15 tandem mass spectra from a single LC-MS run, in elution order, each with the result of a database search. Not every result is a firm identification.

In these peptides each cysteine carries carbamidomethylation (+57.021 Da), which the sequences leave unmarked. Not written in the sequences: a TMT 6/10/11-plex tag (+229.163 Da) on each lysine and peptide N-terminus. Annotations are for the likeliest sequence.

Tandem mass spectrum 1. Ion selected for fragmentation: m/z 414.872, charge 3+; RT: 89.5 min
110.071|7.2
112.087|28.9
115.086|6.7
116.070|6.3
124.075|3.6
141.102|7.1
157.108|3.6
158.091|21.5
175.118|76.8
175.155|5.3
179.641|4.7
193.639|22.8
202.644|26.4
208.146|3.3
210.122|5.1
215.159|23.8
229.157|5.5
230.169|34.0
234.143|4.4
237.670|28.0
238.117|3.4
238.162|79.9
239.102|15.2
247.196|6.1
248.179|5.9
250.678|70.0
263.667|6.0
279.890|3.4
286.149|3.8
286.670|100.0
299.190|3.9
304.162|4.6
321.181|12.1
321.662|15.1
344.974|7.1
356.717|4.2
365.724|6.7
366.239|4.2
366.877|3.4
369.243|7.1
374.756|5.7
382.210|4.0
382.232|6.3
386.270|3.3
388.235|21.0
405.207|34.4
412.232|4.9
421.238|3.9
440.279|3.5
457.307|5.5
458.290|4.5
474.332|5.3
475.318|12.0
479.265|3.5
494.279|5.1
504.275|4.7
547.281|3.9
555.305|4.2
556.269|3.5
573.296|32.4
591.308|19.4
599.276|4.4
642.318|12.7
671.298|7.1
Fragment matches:
imm(R-NH3) 112.087
y1-H2O+ 157.108
y1-NH3+ 158.091
y1+ 175.118
b1++ 193.639
b2++ 229.157
cleaved tag 230.169
y2-H2O+ 286.149
b3++ 286.670
y2+ 304.162
b4-H3PO4++ 321.181
precursor-H3PO4+++ 382.210
b1+ 386.270
y3+ 405.207
b6-H3PO4++ 421.238
b2-NH3+ 440.279
b2+ 457.307
y4+ 504.275
b3-NH3+ 555.305
y5-H3PO4+ 573.296
Possible identities: {"RADS[Phospho]VTER": "99%"}
Chemical formula: C44[13C]4H85N15[15N]O20P; Theoretical neutral mass: 1241.5968 Da; Order not fixed by the main ion series: none

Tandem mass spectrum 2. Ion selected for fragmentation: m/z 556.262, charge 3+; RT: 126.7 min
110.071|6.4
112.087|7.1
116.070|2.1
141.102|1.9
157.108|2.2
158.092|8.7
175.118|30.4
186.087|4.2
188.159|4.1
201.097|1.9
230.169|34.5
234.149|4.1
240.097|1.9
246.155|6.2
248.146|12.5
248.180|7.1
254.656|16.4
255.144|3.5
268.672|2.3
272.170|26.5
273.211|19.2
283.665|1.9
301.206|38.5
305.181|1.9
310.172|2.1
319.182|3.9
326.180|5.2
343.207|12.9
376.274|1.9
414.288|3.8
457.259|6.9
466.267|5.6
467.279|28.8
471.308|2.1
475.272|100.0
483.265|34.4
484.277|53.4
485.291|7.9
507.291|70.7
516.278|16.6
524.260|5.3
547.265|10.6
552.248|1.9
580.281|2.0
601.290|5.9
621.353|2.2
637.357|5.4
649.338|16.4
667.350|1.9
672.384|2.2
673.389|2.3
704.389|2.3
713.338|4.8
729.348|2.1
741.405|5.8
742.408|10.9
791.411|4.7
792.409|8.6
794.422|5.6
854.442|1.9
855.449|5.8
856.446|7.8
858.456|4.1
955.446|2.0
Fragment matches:
imm(R-NH3) 112.087
y1-H2O+ 157.108
y1-NH3+ 158.092
y1+ 175.118
cleaved tag 230.169
y2+ 246.155
a1+ 273.211
b1+ 301.206
y3-NH3+ 326.180
y3+ 343.207
b3-H2O+ 457.259
b3+ 475.272
y5+ 601.290
y6+ 729.348
Possible identities: {"ASSPT[Phospho]GQQEEPAR": "85%", "ASS[Phospho]PTGQQEEPAR": "10%"}
The doubt is over which residue is modified.
Chemical formula: C62[13C]4H109N19[15N]O28P; Theoretical neutral mass: 1665.7562 Da; Order not fixed by the main ion series: P4-Q7

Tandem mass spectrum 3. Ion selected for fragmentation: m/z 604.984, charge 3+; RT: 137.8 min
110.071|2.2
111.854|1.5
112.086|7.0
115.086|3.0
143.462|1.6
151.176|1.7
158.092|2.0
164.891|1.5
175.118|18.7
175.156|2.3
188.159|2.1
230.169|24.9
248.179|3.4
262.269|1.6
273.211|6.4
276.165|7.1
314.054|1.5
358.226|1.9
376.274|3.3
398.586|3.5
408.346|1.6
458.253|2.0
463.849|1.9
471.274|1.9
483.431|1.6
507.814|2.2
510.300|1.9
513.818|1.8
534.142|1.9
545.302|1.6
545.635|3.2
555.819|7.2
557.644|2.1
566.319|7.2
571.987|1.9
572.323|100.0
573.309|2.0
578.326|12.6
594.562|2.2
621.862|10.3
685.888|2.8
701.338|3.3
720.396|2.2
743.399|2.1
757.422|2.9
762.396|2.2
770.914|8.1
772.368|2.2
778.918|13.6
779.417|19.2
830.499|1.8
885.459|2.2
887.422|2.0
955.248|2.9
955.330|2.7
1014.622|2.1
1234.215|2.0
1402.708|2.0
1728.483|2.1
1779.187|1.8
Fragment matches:
imm(R-NH3) 112.086
y1-NH3+ 158.092
y1+ 175.118
cleaved tag 230.169
y2+ 276.165
b2+ 458.253
y7-H3PO4++ 507.814
precursor-H3PO4+++ 572.323
b7++ 621.862
b8++ 685.888
b4+ 701.338
b9-H3PO4++ 720.396
b5+ 772.368
y5-H3PO4+ 830.499
b6+ 885.459
y7-H3PO4+ 1014.622
Possible identities: {"NNNEALKQS[Phospho]TR": "98%"}
Chemical formula: C66[13C]8H128N21[15N]2O27P; Theoretical neutral mass: 1811.9297 Da; Order not fixed by the main ion series: N1-N2, N3-E4

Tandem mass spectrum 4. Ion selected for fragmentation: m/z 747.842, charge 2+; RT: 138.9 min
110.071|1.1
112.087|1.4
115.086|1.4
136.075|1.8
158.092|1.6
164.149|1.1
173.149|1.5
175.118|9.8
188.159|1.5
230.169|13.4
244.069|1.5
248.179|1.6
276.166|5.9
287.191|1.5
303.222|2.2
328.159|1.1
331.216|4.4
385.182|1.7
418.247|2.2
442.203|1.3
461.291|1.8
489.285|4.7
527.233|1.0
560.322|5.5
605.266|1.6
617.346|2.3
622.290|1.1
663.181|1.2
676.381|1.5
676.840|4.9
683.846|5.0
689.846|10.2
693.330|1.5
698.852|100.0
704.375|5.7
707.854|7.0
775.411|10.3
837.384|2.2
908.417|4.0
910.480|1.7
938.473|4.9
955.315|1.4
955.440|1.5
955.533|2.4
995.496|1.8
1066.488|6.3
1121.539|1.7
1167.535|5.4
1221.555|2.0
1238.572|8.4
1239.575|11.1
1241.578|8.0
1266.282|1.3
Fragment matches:
imm(R-NH3) 112.087
imm(Y) 136.075
y1-NH3+ 158.092
y1+ 175.118
cleaved tag 230.169
y2+ 276.166
a1+ 303.222
b1+ 331.216
b2+ 418.247
a3+ 461.291
b3+ 489.285
b4+ 560.322
b5+ 617.346
y6-H3PO4+ 622.290
a6+ 676.381
y7-H3PO4+ 693.330
precursor-H3PO4++ 698.852
b6+ 704.375
b7+ 775.411
y9-H3PO4+ 837.384
y10-H3PO4+ 908.417
a8+ 910.480
b8+ 938.473
b9+ 995.496
y12-H3PO4+ 1066.488
b11-H3PO4+ 1121.539
Possible identities: {"TSAAGSAYGGS[Phospho]TR": "98%"}
Chemical formula: C55[13C]4H97N17[15N]O25P; Theoretical neutral mass: 1493.6714 Da; Order not fixed by the main ion series: G10-S11

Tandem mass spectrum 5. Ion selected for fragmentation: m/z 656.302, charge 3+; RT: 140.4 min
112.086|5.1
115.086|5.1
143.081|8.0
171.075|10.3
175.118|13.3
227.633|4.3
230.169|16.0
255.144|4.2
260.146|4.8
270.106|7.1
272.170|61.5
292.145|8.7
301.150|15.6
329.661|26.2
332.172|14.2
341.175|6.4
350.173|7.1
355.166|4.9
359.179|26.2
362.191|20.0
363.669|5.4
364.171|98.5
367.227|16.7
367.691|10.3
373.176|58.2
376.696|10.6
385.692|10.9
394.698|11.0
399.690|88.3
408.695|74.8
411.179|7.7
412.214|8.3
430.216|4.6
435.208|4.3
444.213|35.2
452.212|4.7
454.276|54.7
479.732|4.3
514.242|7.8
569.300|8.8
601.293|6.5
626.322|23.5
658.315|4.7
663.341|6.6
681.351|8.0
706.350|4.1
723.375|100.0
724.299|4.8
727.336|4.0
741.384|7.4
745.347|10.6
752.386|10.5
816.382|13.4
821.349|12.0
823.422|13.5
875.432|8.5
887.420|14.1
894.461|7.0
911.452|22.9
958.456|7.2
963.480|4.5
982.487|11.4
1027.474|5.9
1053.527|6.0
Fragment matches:
imm(R-NH3) 112.086
internal AA-CO 115.086
internal AA 143.081
y1+ 175.118
b2++ 227.633
cleaved tag 230.169
y2-NH3+ 255.144
internal PGD 270.106
y2+ 272.170
b3-H2O++ 292.145
b3++ 301.150
b4++ 329.661
y7-H3PO4++ 362.191
b5-H2O++ 364.171
b1+ 367.227
b5++ 373.176
b6-H2O++ 399.690
b6++ 408.695
y7++ 411.179
b7-H2O++ 435.208
b7++ 444.213
y4-H3PO4+ 454.276
b8++ 479.732
b9-H2O++ 514.242
y5-H3PO4+ 569.300
b3+ 601.293
y6-H3PO4+ 626.322
b4+ 658.315
b5-CH4SO+ 681.351
y7-H3PO4+ 723.375
y6+ 724.299
b5-H2O+ 727.336
b5+ 745.347
b6-CH4SO+ 752.386
b6+ 816.382
y7+ 821.349
b7-CH4SO+ 823.422
b7+ 887.420
b8-CH4SO+ 894.461
y9-H3PO4+ 911.452
b8+ 958.456
y10-H3PO4+ 982.487
b9-H2O+ 1027.474
y11-H3PO4+ 1053.527
Possible identities: {"HSM[Oxidation]GSAAASTPGDIS[Phospho]PR": "99%"}
Chemical formula: C74[13C]4H129N23[15N]O31PS; Theoretical neutral mass: 1965.8818 Da; Order not fixed by the main ion series: S9-T10, G12-S15

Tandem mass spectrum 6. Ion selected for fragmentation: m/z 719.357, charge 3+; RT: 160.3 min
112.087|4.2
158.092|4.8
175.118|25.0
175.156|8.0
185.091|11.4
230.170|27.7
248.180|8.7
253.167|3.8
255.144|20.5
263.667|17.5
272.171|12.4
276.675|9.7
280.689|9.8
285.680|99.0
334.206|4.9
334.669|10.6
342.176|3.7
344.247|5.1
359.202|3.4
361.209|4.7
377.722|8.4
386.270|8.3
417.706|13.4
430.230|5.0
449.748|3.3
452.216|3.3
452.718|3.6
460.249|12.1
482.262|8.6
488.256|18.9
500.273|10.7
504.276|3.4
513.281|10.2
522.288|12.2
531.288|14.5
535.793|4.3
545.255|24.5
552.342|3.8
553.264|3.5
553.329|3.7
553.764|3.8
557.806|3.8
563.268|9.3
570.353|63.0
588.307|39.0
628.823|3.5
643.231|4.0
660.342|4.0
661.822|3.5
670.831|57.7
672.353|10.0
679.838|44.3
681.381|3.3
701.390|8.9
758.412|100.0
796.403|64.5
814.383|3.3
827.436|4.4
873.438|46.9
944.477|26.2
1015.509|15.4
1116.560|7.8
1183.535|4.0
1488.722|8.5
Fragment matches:
imm(R-NH3) 112.087
y1-NH3+ 158.092
y1+ 175.118
internal PS 185.091
cleaved tag 230.170
y2-NH3+ 255.144
y2+ 272.171
b3-H3PO4++ 285.680
b4-H3PO4++ 334.206
b3++ 334.669
y3-NH3+ 342.176
y3+ 359.202
b5-H3PO4++ 377.722
b1+ 386.270
b5-H2O++ 417.706
y4+ 460.249
y5-H2O+ 513.281
b8-H3PO4++ 522.288
y5+ 531.288
internal PSSTTA 545.255
b9-H3PO4++ 557.806
b3-H3PO4+ 570.353
y6+ 588.307
y7+ 701.390
y8+ 758.412
y9+ 873.438
y10+ 944.477
y11+ 1015.509
y12+ 1116.560
y16+ 1488.722
Possible identities: {"RTT[Phospho]PSSTTAADGLGATSPR": "85%", "RT[Phospho]TPSSTTAADGLGATSPR": "15%"}
The doubt is over which residue is modified.
Chemical formula: C82[13C]4H148N26[15N]O35P; Theoretical neutral mass: 2155.0473 Da; Order not fixed by the main ion series: T2-T3, P4-T7

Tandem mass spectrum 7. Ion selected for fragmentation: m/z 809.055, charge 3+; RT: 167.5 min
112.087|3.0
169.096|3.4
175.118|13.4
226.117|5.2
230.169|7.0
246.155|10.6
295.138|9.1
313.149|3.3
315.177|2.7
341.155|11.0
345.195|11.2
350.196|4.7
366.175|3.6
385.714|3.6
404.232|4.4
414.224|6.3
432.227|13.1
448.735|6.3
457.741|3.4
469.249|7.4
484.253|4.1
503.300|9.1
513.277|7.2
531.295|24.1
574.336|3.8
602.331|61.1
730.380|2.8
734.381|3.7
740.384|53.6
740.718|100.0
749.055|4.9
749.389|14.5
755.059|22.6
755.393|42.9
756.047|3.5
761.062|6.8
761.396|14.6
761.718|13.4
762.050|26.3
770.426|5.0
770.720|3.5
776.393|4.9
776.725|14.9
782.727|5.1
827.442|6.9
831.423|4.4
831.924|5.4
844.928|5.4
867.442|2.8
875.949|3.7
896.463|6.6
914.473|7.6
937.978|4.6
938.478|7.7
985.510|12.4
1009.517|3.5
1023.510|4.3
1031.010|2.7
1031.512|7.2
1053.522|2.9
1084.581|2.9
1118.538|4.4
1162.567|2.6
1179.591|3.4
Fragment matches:
imm(R-NH3) 112.087
y1+ 175.118
internal PAG 226.117
cleaved tag 230.169
y2+ 246.155
internal PAGS 313.149
y3-H3PO4+ 315.177
b1+ 345.195
a2+ 404.232
b2+ 432.227
a3+ 503.300
b3+ 531.295
a4+ 574.336
b4+ 602.331
b6+ 770.426
precursor-H3PO4+++ 776.393
b7+ 827.442
b8-H2O+ 896.463
b8+ 914.473
b9+ 985.510
b10+ 1084.581
Possible identities: {"DSVAPAGSAVGGGGAGAM[Oxidation]RPTS[Phospho]AR": "85%", "DSVAPAGSAVGGGGAGAM[Oxidation]RPT[Phospho]SAR": "15%"}
The doubt is over which residue is modified.
Chemical formula: C92[13C]4H163N31[15N]O37PS; Theoretical neutral mass: 2424.1420 Da; Order not fixed by the main ion series: P5-A6, G11-S22

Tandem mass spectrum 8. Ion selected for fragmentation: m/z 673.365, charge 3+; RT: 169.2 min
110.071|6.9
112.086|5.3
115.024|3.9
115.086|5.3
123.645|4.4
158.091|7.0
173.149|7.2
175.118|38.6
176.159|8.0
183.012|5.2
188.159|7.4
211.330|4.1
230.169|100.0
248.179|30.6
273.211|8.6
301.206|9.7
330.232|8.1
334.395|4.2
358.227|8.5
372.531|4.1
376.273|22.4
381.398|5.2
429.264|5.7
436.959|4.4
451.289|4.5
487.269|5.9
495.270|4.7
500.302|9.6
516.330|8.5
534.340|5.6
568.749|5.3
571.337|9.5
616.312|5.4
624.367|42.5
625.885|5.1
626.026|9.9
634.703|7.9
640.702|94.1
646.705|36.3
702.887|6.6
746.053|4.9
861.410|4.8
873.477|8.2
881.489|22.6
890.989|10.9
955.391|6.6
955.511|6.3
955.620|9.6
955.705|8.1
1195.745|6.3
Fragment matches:
cleaved tag 230.169
a1+ 273.211
b1+ 301.206
a2+ 330.232
b2+ 358.227
y1+ 376.273
b3+ 487.269
y3-H2O+ 516.330
y3+ 534.340
b4+ 616.312
precursor-H3PO4+++ 640.702
b7+ 861.410
Possible identities: {"AGEEGSTS[Phospho]VKSAK": "45%", "AGEEGSTSVKS[Phospho]AK": "30%", "AGEEGS[Phospho]TSVKSAK": "10%", "AGEEGST[Phospho]SVKSAK": "5%"}
The doubt is over which residue is modified.

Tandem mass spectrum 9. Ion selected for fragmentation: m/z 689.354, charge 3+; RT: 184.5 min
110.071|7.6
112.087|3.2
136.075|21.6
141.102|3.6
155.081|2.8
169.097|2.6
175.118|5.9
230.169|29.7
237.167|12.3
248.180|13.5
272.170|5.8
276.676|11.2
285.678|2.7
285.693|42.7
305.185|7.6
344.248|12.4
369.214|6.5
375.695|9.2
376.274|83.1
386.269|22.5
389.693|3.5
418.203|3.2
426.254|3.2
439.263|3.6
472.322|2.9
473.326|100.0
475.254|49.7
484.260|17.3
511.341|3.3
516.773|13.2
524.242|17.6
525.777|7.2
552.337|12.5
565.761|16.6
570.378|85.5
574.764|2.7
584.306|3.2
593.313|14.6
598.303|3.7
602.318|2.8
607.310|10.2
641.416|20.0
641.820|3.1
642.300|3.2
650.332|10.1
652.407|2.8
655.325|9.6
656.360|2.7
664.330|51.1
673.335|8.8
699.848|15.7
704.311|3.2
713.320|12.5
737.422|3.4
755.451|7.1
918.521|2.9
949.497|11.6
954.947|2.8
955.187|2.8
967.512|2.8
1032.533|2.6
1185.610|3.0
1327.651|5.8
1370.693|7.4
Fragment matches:
imm(R-NH3) 112.087
imm(Y) 136.075
internal AP-CO 141.102
internal GP 155.081
internal AP 169.097
cleaved tag 230.169
y2++ 237.167
b3-H3PO4++ 276.676
y3++ 285.693
b4-H3PO4++ 305.185
b6-H3PO4++ 369.214
y1+ 376.274
b1+ 386.269
b5++ 389.693
b6++ 418.203
y2+ 473.326
b8-H3PO4++ 475.254
b8++ 524.242
b9-H3PO4++ 525.777
b9-H2O++ 565.761
y3+ 570.378
b9++ 574.764
b10-H3PO4++ 607.310
y4+ 641.416
b11-H3PO4++ 664.330
b12-H3PO4++ 699.848
b11-H2O++ 704.311
b11++ 713.320
b6-H3PO4+ 737.422
y5+ 755.451
y6+ 918.521
b8-H3PO4+ 949.497
b11-H3PO4+ 1327.651
Possible identities: {"RPS[Phospho]GAGPDTYNAPPK": "99%"}
Chemical formula: C82[13C]8H143N22[15N]2O29P; Theoretical neutral mass: 2065.0400 Da; Order not fixed by the main ion series: P2-A5, P7-D8

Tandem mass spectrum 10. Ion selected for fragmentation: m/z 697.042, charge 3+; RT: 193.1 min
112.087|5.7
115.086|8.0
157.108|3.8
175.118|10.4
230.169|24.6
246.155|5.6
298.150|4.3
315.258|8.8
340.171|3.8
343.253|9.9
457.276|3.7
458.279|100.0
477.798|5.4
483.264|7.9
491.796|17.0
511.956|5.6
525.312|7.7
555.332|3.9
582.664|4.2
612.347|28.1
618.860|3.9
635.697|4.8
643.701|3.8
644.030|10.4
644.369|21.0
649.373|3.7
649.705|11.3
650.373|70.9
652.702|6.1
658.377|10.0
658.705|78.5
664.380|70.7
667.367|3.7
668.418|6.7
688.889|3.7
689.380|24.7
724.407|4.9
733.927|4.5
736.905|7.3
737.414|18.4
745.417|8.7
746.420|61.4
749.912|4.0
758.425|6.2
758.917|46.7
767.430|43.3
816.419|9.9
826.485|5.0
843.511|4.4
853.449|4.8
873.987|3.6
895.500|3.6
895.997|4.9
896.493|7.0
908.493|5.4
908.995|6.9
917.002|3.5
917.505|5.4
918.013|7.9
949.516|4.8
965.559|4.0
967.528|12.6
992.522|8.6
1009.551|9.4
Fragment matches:
imm(R-NH3) 112.087
y1-H2O+ 157.108
y1+ 175.118
cleaved tag 230.169
y2+ 246.155
a1+ 315.258
b1+ 343.253
b2+ 458.279
y5-H3PO4+ 483.264
b7++ 491.796
internal PLTGR 525.312
b3+ 555.332
precursor-H3PO4+++ 664.380
b4+ 668.418
b12-NH3++ 746.420
y15-H3PO4++ 767.430
y15++ 816.419
b6+ 826.485
b7-NH3+ 965.559
y10-H3PO4+ 1009.551
Possible identities: {"IDPLTGRPTTARPAS[Phospho]AR": "90%"}
Chemical formula: C83[13C]4H151N27[15N]O29P; Theoretical neutral mass: 2088.1044 Da; Order not fixed by the main ion series: T5-G6, P8-S15

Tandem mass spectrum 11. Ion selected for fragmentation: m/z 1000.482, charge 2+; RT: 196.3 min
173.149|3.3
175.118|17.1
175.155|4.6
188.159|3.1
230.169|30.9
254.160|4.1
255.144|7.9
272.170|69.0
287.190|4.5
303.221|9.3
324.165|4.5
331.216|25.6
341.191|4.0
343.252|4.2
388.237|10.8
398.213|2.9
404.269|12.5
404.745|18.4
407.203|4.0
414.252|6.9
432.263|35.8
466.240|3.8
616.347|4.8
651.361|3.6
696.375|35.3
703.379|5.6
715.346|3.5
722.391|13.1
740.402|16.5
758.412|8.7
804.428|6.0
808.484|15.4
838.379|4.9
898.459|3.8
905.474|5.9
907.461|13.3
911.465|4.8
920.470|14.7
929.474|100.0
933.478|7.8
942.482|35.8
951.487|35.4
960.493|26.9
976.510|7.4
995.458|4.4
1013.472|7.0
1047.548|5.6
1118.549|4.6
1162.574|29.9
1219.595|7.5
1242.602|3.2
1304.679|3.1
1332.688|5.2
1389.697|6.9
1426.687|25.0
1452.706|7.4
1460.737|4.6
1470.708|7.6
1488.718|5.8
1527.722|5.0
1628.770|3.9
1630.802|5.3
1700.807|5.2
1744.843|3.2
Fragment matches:
y1+ 175.118
cleaved tag 230.169
y2-H2O+ 254.160
y2-NH3+ 255.144
y2+ 272.170
a1+ 303.221
b1+ 331.216
y3-H3PO4+ 341.191
a2+ 404.269
b2-H2O+ 414.252
b2+ 432.263
b4+ 616.347
b5+ 703.379
y8-H3PO4+ 740.402
b6+ 804.428
y8+ 838.379
b7+ 905.474
precursor-H3PO4++ 951.487
b8+ 976.510
b9+ 1047.548
b10+ 1162.574
b11+ 1219.595
a12+ 1304.679
b12+ 1332.688
b13+ 1389.697
b14+ 1460.737
y16-H3PO4+ 1470.708
b16-H3PO4+ 1630.802
Possible identities: {"TTPSSTTAADGLGATS[Phospho]PR": "98%"}
Chemical formula: C76[13C]4H136N22[15N]O34P; Theoretical neutral mass: 1998.9462 Da; Order not fixed by the main ion series: P3-S4, T15-S16

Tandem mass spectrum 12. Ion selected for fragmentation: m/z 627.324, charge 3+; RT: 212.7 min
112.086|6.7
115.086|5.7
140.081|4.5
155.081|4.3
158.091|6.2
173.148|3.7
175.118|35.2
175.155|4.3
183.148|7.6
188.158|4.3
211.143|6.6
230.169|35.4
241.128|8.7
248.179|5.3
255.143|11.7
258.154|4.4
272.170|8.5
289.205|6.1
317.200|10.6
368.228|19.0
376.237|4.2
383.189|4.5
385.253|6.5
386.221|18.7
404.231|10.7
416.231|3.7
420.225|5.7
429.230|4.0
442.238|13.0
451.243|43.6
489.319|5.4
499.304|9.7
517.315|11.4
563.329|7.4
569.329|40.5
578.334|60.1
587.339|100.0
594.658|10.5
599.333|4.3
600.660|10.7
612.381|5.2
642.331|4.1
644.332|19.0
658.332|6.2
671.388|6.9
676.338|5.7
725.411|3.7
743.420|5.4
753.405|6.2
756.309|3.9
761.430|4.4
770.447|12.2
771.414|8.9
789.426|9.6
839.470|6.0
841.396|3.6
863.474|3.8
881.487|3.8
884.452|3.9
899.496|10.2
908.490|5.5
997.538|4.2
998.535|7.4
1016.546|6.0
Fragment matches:
imm(R-NH3) 112.086
y1-NH3+ 158.091
y1+ 175.118
cleaved tag 230.169
y2-NH3+ 255.143
y2+ 272.170
a1+ 289.205
b1+ 317.200
a2+ 376.237
internal PGID 383.189
b2-H2O+ 386.221
b2+ 404.231
y4-H2O+ 442.238
a3+ 489.319
b3-H2O+ 499.304
b3+ 517.315
precursor-H3PO4+++ 594.658
y6+ 644.332
b10-H2O++ 658.332
b5+ 671.388
b7-H2O+ 881.487
b7+ 899.496
Possible identities: {"SSLPGIDT[Phospho]RPSTSPR": "95%"}
Chemical formula: C73[13C]4H132N22[15N]O29P; Theoretical neutral mass: 1878.9403 Da; Order not fixed by the main ion series: P4-G5, I6-D7, T8-R9, P10-S13

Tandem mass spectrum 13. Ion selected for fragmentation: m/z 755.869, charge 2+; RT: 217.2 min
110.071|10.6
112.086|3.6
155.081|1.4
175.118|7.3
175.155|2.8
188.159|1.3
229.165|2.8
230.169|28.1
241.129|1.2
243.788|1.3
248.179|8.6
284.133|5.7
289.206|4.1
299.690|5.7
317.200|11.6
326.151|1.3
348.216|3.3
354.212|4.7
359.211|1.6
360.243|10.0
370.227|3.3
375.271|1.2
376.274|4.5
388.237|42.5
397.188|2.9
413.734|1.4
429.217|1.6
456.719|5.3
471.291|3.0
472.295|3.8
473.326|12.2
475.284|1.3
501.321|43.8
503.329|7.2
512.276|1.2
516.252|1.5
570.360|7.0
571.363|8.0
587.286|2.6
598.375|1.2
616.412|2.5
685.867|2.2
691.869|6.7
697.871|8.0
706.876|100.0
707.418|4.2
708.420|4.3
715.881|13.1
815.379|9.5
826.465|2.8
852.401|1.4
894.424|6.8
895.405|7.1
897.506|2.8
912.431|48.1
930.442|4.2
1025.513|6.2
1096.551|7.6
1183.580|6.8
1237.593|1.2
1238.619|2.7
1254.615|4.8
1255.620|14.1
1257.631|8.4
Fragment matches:
imm(R-NH3) 112.086
y1+ 175.118
cleaved tag 230.169
a1+ 289.206
b1+ 317.200
internal PPM 326.151
a2+ 360.243
b2-H2O+ 370.227
b2+ 388.237
internal PPMA 397.188
y5-H2O+ 429.217
y10-H3PO4++ 456.719
a3+ 473.326
b3+ 501.321
y6-H3PO4+ 516.252
y7-H3PO4+ 587.286
b4+ 598.375
precursor-H3PO4++ 706.876
y9-H3PO4+ 815.379
b6+ 826.465
b7+ 897.506
y10-H3PO4+ 912.431
y11-H3PO4+ 1025.513
y12-H3PO4+ 1096.551
Possible identities: {"SALPPMAS[Phospho]GAGSR": "50%", "SALPPMASGAGS[Phospho]R": "50%"}
The doubt is over which residue is modified.

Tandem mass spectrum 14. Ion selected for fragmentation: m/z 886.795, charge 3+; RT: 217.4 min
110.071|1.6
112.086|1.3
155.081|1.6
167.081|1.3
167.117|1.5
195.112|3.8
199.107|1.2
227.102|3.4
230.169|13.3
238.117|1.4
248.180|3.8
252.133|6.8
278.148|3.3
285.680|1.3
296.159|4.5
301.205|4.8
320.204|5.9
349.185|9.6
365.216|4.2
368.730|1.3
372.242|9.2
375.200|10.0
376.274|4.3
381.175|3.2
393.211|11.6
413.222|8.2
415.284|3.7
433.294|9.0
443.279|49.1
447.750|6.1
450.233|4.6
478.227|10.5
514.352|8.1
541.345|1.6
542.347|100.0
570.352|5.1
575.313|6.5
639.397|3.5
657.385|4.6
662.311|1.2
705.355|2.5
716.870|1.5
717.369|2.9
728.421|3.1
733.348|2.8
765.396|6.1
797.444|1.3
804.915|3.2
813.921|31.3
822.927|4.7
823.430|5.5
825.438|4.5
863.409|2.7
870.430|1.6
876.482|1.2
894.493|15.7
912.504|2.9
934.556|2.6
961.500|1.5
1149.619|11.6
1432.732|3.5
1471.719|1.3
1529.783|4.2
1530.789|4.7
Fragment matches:
imm(H) 110.071
internal PG 155.081
internal PP-CO 167.117
internal PP 195.112
internal PT 199.107
internal PE 227.102
cleaved tag 230.169
internal PPG 252.133
internal PPT-H2O 278.148
y3++ 285.680
internal PPT 296.159
b1+ 301.205
internal PPGP 349.185
internal AVPP 365.216
b2+ 372.242
y1+ 376.274
internal PGPE 381.175
internal PPPT 393.211
a3+ 415.284
y2+ 433.294
b3+ 443.279
y7-H3PO4++ 447.750
internal PTPPG 450.233
internal PPGPE 478.227
a4+ 514.352
b4+ 542.347
y3+ 570.352
y10-H3PO4++ 575.313
b5+ 639.397
y4+ 657.385
y13-H3PO4++ 716.870
y5+ 728.421
y14-H3PO4++ 765.396
y6-H3PO4+ 797.444
y15-H3PO4++ 813.921
y7-H3PO4+ 894.493
b8+ 934.556
y18-H3PO4++ 961.500
y10-H3PO4+ 1149.619
y13-H3PO4+ 1432.732
y14-H3PO4+ 1529.783
y14-H3PO4+ isotope 1530.789
Possible identities: {"AAAVPPPTPPGPEPSAPS[Phospho]ASHGK": "90%", "AAAVPPPTPPGPEPS[Phospho]APSASHGK": "5%"}
The doubt is over which residue is modified.
Chemical formula: C110[13C]8H187N28[15N]2O37P; Theoretical neutral mass: 2657.3620 Da; Order not fixed by the main ion series: P6-T8, P9-S18

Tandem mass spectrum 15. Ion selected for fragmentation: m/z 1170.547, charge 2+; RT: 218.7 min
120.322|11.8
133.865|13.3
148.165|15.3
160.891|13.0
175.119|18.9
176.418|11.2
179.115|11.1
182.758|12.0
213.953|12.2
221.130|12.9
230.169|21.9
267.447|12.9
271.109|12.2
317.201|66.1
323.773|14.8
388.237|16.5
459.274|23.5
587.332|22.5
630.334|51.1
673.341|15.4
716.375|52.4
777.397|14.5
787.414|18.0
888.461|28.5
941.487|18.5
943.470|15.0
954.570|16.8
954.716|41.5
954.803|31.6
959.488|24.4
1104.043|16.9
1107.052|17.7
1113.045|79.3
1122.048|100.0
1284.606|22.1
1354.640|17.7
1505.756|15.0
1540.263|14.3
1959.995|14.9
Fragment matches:
y1+ 175.119
cleaved tag 230.169
b1+ 317.201
b2+ 388.237
b3+ 459.274
b5+ 587.332
y5+ 630.334
b6+ 716.375
b7+ 787.414
b8+ 888.461
b9-H2O+ 941.487
y8+ 943.470
b9+ 959.488
y13-H3PO4+ 1354.640
Possible identities: {"SAAGAEATAPSSS[Phospho]GQQPWATR": "45%", "SAAGAEATAPS[Phospho]SSGQQPWATR": "35%", "SAAGAEATAPSS[Phospho]SGQQPWATR": "20%"}
The doubt is over which residue is modified.

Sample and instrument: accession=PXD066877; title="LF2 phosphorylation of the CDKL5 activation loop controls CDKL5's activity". Sample: Chlamydomonas reinhardtii. Flagella proteins separated by SDS-PAGE, in-gel trypsin digestion, TMT 6-plex labelling, high-pH reversed-phase fractionation (8 fractions) or Fe-NTA phosphopeptide enrichment; nanoLC C18 on Q Exactive Plus or Orbitrap Fusion. Recorded for this sample: method: TMT 6-plex, Q Exactive Plus. Enzyme used for proteolysis: trypsin. Precursor fragmentation: HCD.